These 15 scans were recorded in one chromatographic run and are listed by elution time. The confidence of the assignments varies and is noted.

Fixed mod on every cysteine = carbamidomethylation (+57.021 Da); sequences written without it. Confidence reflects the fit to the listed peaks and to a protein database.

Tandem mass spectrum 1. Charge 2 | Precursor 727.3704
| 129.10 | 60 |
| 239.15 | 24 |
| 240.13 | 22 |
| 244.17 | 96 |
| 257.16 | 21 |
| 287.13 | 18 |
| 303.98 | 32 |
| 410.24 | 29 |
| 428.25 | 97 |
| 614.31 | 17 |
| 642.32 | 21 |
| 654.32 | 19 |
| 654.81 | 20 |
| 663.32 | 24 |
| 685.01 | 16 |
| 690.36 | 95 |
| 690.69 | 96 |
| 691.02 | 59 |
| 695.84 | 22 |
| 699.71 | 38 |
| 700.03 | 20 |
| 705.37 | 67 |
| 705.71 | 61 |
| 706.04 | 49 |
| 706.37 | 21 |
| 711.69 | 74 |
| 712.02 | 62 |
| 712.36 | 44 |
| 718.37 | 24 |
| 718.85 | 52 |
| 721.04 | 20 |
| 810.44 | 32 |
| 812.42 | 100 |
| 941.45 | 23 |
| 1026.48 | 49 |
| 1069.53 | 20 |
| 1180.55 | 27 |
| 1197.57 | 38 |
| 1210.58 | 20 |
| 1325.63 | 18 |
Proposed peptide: KQQQEPTGEPSPK
Estimated probability: 0.99
Lower-ranked matches: none found
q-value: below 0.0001
Protein's organism: Homo sapiens
Assignments:
129.10,y1-H2O
239.15,b2-H2O
240.13,b2-NH3
244.17,y2
257.16,b2
410.24,y4-H2O
428.25,y4
614.31,y6
642.32,b5
654.32,b12++
654.81,y12-NH3++
663.32,y12++
718.37,precursor-H2O++
718.85,precursor-NH3++
812.42,y8
941.45,y9
1026.48,b9
1180.55,y11-NH3
1197.57,y11
1210.58,b11
1325.63,y12

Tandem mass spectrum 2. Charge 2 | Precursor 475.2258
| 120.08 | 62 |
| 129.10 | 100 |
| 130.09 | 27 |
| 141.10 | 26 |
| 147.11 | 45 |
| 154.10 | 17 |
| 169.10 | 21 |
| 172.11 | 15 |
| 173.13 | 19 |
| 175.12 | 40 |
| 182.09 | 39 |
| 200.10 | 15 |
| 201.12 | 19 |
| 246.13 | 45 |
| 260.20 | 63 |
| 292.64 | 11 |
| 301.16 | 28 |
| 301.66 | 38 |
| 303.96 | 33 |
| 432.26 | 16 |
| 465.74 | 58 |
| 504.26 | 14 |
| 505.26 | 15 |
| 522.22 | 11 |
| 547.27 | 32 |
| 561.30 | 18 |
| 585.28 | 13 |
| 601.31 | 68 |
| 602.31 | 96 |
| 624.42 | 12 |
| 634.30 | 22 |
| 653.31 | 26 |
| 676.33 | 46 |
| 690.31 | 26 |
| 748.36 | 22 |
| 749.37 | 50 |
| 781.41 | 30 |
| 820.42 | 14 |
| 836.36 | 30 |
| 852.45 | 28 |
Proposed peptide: LSDSPSMGR
Estimated probability: 0.90
Lower-ranked matches: none found
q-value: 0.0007
Protein's organism: Homo sapiens
Assignments:
173.13,a2
175.12,y1
201.12,b2
547.27,y5
634.30,y6
836.36,y8

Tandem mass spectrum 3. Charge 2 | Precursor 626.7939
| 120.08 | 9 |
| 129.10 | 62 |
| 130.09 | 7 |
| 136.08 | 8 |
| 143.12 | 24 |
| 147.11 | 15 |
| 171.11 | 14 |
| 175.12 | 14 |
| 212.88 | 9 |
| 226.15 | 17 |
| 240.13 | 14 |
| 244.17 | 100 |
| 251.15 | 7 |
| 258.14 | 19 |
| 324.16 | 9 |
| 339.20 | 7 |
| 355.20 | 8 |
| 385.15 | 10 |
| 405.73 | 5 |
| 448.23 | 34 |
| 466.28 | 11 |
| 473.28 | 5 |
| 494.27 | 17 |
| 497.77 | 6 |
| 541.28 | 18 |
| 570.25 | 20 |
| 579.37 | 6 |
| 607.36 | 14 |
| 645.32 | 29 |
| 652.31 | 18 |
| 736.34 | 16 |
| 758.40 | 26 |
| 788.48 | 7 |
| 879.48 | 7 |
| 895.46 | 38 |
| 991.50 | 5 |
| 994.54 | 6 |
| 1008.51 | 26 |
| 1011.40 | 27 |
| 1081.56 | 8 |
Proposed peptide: IKDCPWYDR
Estimated probability: 0.90
Lower-ranked matches: none found
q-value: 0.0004
Protein's organism: Homo sapiens
Assignments:
136.08,Imm-Y
175.12,y1
339.20,b3-H2O
570.25,y8++
736.34,y5
1011.40,y7
Probable second peptide in the scan: GISVHISNAEPK, charge 2, m/z 626.34; its peaks: y1 147.11, b2 171.11, y2 244.17, b3 258.14, b5 494.27, b6 607.36, y6 645.32, y7 758.40, y8 895.46, y9 994.54, b10 1008.51, y10 1081.56

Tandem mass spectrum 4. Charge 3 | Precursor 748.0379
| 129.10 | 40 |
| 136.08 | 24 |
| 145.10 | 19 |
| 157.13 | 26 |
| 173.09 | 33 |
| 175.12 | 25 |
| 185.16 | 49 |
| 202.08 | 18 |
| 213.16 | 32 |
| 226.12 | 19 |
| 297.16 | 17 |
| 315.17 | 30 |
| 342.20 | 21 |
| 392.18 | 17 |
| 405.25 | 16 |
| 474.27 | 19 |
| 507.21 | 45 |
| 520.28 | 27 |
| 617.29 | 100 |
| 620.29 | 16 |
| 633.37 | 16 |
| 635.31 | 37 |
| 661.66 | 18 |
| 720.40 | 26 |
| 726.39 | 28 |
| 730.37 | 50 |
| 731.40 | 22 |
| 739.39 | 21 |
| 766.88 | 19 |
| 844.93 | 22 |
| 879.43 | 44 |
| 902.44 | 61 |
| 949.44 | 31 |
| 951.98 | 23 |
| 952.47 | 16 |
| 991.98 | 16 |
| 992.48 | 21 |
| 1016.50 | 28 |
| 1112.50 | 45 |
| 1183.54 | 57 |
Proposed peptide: TASPGAPGAHSHGLDLGVPGSGDGK
Estimated probability: 0.60
Lower-ranked matches: none found
Assignments:
129.10,y1-H2O
145.10,a2
173.09,b2
617.29,y7
661.66,y22+++
766.88,y16++
879.43,y19++
991.98,y22++
992.48,y22++ 13C

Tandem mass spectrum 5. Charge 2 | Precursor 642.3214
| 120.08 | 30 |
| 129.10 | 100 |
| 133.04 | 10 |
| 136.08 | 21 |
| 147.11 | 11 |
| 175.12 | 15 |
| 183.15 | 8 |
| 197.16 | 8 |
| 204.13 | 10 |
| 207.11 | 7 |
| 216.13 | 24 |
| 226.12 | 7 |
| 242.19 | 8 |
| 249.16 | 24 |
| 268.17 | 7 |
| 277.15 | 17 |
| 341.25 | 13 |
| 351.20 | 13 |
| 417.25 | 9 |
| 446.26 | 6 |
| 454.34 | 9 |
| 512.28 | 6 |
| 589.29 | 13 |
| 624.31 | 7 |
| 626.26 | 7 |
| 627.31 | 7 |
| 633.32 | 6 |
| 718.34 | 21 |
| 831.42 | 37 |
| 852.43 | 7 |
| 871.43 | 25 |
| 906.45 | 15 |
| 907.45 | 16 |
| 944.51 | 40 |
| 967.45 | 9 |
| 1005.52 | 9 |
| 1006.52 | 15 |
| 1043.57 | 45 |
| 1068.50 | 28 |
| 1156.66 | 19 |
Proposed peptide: SKTDLDCIFGK
Estimated probability: 0.99
Lower-ranked matches: none found
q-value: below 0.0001
Protein's organism: Homo sapiens
Assignments:
120.08,Imm-F
129.10,y1-H2O
133.04,Imm-C(cam)
147.11,y1
204.13,y2
216.13,b2
351.20,y3
633.32,precursor-H2O++
852.43,y7
967.45,y8
1068.50,y9
Probable second peptide in the scan: KLVIIEGDLER, charge 2, m/z 642.88; its peaks: y1 175.12, b2 242.19, b3 341.25, y3 417.25, b4 454.34, y5 589.29, y6 718.34, y7 831.42, y8 944.51, y9 1043.57, y10 1156.66

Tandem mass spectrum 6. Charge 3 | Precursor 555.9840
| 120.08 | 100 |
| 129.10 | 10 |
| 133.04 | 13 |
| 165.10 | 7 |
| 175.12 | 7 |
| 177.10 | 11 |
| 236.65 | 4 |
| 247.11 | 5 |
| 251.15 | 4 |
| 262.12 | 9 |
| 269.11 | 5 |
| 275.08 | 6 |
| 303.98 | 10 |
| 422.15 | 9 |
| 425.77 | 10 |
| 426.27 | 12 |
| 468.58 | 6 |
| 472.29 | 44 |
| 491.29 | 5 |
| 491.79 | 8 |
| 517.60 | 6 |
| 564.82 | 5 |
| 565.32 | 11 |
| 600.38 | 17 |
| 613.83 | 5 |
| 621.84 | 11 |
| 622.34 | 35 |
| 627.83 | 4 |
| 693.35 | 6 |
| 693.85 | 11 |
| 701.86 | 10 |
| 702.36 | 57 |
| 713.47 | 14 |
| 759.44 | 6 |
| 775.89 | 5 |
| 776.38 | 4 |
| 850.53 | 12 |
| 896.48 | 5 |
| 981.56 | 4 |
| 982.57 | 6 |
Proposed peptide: IQTQHVLSPASPFLK
Estimated probability: 0.60
Lower-ranked matches: none found
Assignments:
120.08,Imm-F
129.10,y1-H2O
759.44,y7
Probable second peptide in the scan: GGFCNFMHLKPISR, charge 3, m/z 555.28; its peaks: y1 175.12, b3 262.12, b4 422.15, y4 472.29, y5 600.38, y6 713.47, y7 850.53, y8 981.56

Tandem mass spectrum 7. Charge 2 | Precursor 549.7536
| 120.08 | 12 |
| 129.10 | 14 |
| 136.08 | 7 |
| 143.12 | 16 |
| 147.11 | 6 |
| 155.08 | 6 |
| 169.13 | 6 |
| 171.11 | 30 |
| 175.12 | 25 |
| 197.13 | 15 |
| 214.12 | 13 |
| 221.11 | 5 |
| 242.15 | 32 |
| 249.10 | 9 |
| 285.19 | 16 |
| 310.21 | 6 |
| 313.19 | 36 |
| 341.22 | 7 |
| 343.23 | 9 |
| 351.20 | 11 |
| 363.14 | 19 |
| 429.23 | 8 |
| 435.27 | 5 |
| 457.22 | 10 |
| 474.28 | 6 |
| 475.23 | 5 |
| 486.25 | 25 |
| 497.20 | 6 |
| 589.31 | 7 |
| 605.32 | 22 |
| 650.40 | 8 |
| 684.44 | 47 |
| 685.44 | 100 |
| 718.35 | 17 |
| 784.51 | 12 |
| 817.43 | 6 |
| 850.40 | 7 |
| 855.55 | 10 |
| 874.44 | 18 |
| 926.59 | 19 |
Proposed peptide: [Gln->pyro-Glu]-QHNMPFWR
Estimated probability: 0.99
Lower-ranked matches: none found
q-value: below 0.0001
Assignments:
120.08,Imm-F
175.12,y1
221.11,a2
249.10,b2
363.14,b3
605.32,y4
850.40,y6
Probable second peptide in the scan: AGPGVEDLWR, charge 2, m/z 550.28; its peaks: y3 474.28, y4 589.31, y5 718.35, y6 817.43, y7 874.44

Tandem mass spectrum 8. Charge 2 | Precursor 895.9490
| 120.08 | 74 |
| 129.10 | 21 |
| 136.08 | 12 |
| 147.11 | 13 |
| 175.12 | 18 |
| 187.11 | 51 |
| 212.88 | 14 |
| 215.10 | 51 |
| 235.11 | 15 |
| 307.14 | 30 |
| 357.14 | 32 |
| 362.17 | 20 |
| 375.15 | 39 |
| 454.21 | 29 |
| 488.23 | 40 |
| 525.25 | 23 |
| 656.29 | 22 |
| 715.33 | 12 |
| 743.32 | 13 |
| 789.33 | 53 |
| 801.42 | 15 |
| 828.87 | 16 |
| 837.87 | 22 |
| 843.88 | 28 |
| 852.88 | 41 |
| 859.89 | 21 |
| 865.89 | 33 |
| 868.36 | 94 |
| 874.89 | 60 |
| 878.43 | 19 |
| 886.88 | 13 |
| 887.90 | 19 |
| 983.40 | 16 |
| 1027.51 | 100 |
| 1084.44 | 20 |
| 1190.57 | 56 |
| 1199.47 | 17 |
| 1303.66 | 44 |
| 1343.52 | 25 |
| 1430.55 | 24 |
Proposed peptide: SDTAIIYPEAPEELSR
Estimated probability: 0.90
Lower-ranked matches: none found
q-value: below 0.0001
Protein's organism: Homo sapiens
Assignments:
136.08,Imm-Y
175.12,y1
357.14,b4-H2O
375.15,b4
488.23,b5
1027.51,y9
1190.57,y10
1303.66,y11
Probable second peptide in the scan: DVFSGSDTDPDMAFCK, charge 2, m/z 896.37; its peaks: y1 147.11, b2 215.10, y2 307.14, b3 362.17, y3 454.21, y4 525.25, y5 656.29, y7 868.36, y8 983.40, y9 1084.44, y10 1199.47, y12 1343.52, y13 1430.55

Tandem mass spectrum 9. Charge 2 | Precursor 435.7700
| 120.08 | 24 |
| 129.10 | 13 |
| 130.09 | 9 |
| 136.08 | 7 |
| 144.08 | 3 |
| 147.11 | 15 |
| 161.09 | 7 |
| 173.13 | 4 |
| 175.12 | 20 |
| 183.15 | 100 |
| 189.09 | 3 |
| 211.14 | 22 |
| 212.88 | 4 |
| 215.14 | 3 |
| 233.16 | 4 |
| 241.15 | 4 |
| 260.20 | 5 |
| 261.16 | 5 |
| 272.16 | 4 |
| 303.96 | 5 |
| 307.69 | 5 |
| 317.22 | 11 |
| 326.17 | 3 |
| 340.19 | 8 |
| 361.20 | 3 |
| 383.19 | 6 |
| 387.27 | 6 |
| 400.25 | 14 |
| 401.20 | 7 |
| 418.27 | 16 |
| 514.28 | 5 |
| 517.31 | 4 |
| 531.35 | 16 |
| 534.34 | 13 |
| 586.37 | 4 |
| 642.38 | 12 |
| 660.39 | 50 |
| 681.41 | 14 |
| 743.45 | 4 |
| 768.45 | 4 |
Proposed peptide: ELGTLIPK
Estimated probability: 0.90
Lower-ranked matches: none found
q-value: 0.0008
Assignments:
129.10,y1-H2O
130.09,y1-NH3
147.11,y1
215.14,a2
272.16,a3
383.19,b4-H2O
401.20,b4
514.28,b5

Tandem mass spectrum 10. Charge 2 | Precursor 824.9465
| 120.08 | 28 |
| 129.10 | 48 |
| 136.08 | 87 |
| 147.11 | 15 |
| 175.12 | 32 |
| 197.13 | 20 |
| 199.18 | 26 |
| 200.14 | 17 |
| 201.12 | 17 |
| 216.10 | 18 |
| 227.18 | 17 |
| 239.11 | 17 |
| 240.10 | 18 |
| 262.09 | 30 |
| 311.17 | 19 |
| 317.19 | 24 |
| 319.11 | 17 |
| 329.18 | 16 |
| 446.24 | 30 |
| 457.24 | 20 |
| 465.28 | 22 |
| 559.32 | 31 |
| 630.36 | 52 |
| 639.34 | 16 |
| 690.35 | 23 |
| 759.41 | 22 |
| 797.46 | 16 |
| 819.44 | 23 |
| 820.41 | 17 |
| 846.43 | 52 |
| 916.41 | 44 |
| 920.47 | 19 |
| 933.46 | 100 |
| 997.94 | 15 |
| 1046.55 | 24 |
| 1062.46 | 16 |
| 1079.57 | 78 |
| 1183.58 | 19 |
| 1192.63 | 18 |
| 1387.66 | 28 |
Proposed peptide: AGSLQIPYTTEDLIK
Estimated probability: 0.90
Lower-ranked matches: none found
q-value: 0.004
Protein's organism: Homo sapiens
Assignments:
129.10,y1-H2O
136.08,Imm-Y
147.11,y1
216.10,b3
311.17,b4-H2O
329.18,b4
457.24,b5
819.44,y7
1079.57,y9
Probable second peptide in the scan: AKVDEFPLCGHM[Oxidation]VSDEYEQLSSEALEAAR, charge 4, m/z 825.14; its peaks: y1 175.12, b2 200.14, y3 317.19, y4 446.24, y5 559.32, y6 630.36, b6 690.35, y8 846.43, y9 933.46, y10 1046.55

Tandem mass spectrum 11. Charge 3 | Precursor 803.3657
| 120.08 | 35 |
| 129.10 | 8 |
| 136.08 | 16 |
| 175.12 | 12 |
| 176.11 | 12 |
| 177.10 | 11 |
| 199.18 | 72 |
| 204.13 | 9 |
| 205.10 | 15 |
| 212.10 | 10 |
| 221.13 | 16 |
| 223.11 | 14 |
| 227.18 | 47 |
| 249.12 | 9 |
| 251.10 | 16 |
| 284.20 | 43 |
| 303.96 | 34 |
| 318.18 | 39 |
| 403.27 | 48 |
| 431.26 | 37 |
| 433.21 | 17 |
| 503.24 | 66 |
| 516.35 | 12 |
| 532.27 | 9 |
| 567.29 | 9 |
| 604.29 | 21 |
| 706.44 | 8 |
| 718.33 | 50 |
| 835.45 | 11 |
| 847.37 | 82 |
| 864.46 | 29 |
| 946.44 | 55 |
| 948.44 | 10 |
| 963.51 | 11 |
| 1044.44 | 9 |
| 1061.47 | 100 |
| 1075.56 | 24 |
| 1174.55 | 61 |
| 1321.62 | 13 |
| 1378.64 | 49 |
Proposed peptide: SYLSMVGSCCTSPNPTVCFLK
Estimated probability: 0.90
Lower-ranked matches: none found
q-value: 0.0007
Protein's organism: Bos taurus
Assignments:
120.08,Imm-F
129.10,y1-H2O
136.08,Imm-Y
204.13,y3++
223.11,a2
251.10,b2
433.21,b4-H2O
567.29,y4
864.46,y7
1075.56,y9
Probable second peptide in the scan: LLGFLDVENTPCAR, charge 2, m/z 802.91; its peaks: y1 175.12, b2 227.18, b3 284.20, b4 431.26, y4 503.24, y5 604.29, y6 718.33, y7 847.37, y8 946.44, y9 1061.47, y10 1174.55, y11 1321.62, y12 1378.64

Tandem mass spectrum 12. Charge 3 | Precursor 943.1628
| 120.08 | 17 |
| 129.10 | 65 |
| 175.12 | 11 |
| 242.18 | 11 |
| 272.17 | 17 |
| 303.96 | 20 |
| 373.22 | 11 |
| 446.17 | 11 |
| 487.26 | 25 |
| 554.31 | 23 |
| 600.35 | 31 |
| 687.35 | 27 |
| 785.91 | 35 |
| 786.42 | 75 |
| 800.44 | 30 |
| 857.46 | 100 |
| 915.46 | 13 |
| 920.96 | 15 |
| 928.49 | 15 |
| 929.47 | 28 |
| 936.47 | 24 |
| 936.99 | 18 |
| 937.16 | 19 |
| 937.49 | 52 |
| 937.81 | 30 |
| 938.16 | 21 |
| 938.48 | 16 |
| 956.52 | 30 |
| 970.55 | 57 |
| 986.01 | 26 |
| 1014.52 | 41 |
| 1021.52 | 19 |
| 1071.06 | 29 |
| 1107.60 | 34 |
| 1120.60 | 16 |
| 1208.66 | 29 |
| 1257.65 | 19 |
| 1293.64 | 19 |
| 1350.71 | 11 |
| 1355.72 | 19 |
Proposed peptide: KLGCEVLGVSVDSQFTHLAWINTPR
Estimated probability: 0.99
Lower-ranked matches: none found
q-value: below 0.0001
Protein's organism: Homo sapiens
Assignments:
120.08,Imm-F
175.12,y1
242.18,b2
272.17,y2
373.22,y3
446.17,int GCEV
487.26,y4
554.31,y9++
600.35,y5
687.35,b6
785.91,y13++
786.42,y6
800.44,b7
857.46,b8
920.96,b17-NH3++
929.47,b17++
936.47,y16++
937.16,precursor-H2O+++
937.49,precursor-NH3+++
956.52,b9
970.55,y8
986.01,b18++
1014.52,y18++
1021.52,b19++
1071.06,y19++
1107.60,y9
1120.60,y20++
1208.66,y10
1257.65,b12
1293.64,y23++
1355.72,y11

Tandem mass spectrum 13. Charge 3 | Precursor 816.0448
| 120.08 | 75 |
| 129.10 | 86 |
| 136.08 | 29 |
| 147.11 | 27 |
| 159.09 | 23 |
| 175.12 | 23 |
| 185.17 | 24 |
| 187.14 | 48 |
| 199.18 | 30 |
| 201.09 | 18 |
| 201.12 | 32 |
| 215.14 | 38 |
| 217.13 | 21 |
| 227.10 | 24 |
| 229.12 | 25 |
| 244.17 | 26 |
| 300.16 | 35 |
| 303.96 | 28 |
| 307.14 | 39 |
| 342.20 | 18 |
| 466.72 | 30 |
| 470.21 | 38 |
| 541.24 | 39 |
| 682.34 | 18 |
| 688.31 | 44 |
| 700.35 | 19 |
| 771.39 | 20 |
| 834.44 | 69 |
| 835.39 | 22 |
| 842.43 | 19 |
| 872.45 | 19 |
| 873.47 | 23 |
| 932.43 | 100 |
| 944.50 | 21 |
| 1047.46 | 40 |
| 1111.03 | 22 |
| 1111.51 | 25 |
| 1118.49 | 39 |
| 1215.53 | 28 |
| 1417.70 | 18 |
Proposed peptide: EGLLSEAAAEEDIADPFFAYCK
Estimated probability: 0.99
Lower-ranked matches: none found
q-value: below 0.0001
Protein's organism: Homo sapiens
Assignments:
120.08,Imm-F
129.10,y1-H2O
136.08,Imm-Y
147.11,y1
201.09,int EA
201.12,int LS
229.12,int DI
300.16,b3
307.14,y2
466.72,y7++
470.21,y3
541.24,y4
682.34,b7-H2O
688.31,y5
700.35,b7
771.39,b8
835.39,y6
842.43,b9
932.43,y7
1047.46,y8
1118.49,y9
1215.53,b12

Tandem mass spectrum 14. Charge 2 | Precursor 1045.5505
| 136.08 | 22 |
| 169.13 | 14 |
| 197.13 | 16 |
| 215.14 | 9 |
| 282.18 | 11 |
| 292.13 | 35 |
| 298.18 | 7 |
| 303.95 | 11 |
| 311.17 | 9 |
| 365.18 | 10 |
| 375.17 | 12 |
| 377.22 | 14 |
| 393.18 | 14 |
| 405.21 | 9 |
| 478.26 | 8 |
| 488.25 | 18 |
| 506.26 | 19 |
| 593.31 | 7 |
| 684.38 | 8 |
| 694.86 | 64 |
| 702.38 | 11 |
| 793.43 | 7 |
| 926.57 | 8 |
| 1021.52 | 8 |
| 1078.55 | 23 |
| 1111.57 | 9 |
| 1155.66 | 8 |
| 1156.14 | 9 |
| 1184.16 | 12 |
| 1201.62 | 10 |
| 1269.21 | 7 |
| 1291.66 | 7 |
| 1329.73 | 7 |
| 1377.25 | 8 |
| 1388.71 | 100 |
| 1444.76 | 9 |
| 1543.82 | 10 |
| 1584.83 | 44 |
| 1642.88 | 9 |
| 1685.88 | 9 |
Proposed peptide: AGYITPVPGGVGPMTVAMLMK
Estimated probability: 0.90
Lower-ranked matches: none found
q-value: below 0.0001
Protein's organism: Homo sapiens
Assignments:
136.08,Imm-Y
169.13,int PV-CO
197.13,int PV
215.14,int IT
292.13,b3
298.18,int TPV
311.17,int VPGG
377.22,a4
405.21,b4
478.26,a5
488.25,b5-H2O
506.26,b5
593.31,y5
684.38,b7-H2O
694.86,y14++
702.38,b7
793.43,y7
1021.52,y9
1078.55,y10
1291.66,y13
1388.71,y14
1584.83,y16
1685.88,y17

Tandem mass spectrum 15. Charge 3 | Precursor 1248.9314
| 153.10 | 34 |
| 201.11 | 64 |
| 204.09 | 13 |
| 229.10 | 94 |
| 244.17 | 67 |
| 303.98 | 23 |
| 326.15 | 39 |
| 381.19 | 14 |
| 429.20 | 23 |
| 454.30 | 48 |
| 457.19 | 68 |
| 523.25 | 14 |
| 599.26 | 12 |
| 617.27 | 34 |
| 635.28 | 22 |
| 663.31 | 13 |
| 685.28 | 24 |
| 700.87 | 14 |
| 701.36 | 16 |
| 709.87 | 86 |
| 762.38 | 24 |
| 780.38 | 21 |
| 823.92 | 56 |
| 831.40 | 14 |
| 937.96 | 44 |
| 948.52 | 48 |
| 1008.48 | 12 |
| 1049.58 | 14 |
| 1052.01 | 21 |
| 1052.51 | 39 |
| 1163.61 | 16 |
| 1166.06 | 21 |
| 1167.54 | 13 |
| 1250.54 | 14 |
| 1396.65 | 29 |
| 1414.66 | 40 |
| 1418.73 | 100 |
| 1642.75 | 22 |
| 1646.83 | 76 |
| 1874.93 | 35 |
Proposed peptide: GGSGGFTAPVGGPDGTVPMPMPMPMPSANTPFSYPLPK
Estimated probability: 0.90
Lower-ranked matches: none found
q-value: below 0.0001
Protein's organism: Homo sapiens
Assignments:
201.11,int PM-CO
229.10,int PM
244.17,y2
326.15,int PMP
454.30,y4
457.19,int PMPM
523.25,int PVGGPD
617.27,b8-H2O
635.28,b8
685.28,int PMPMPM
700.87,y13-H2O++
701.36,y13-NH3++
709.87,y13++
823.92,y15++
831.40,b10
937.96,y17++
948.52,y8
1049.58,y9
1052.01,y19++
1052.51,y19++ 13C
1163.61,y10
1166.06,y21++
1396.65,b17-H2O
1414.66,b17
1418.73,y13
1642.75,b19
1646.83,y15
1874.93,y17

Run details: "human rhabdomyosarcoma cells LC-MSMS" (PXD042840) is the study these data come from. Taxonomy: Homo sapiens. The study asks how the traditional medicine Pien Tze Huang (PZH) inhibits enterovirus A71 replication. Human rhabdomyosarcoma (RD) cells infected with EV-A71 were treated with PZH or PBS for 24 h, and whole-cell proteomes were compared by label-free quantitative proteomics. Conditions of this sample: run type: blank. Digestion was done with trypsin. Note that the data were acquired on Q Exactive HF with HCD fragmentation.